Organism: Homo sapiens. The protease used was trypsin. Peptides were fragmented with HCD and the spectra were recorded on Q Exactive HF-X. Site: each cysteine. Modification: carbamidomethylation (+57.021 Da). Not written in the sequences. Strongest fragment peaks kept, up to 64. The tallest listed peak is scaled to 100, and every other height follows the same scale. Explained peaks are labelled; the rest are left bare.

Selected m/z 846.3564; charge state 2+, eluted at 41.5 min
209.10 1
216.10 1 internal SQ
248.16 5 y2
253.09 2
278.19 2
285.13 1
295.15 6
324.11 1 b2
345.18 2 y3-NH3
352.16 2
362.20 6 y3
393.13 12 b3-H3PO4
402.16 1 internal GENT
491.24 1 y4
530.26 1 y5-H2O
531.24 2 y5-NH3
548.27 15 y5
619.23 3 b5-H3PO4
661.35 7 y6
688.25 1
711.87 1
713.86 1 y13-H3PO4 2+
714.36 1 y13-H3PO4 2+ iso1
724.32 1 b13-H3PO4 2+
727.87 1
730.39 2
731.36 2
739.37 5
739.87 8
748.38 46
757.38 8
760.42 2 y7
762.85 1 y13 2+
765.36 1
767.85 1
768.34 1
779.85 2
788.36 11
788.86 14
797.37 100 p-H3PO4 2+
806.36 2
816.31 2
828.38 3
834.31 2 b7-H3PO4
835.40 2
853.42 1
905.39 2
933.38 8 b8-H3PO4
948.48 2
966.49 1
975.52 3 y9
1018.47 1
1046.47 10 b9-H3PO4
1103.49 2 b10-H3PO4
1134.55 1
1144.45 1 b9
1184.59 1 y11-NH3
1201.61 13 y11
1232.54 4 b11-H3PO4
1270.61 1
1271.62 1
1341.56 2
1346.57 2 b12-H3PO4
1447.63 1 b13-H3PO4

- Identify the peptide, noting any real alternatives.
  S[+79.9663]RS[+79.9663]PESQVIGENTK
Assignment confidence: 0.99
Next best: none close

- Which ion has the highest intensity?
  m/z 797.37 corresponds to p-H3PO4 2+, i.e. the whole peptide after loss of phosphoric acid.

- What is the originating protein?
  Isoform 2 of Zinc finger Ran-binding domain-containing protein 2 (ZRANB2, O95218-2), residues 305 to 318.

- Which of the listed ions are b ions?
  b2 and b9.

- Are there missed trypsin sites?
  Cleavage did not occur after R2; the total is 1.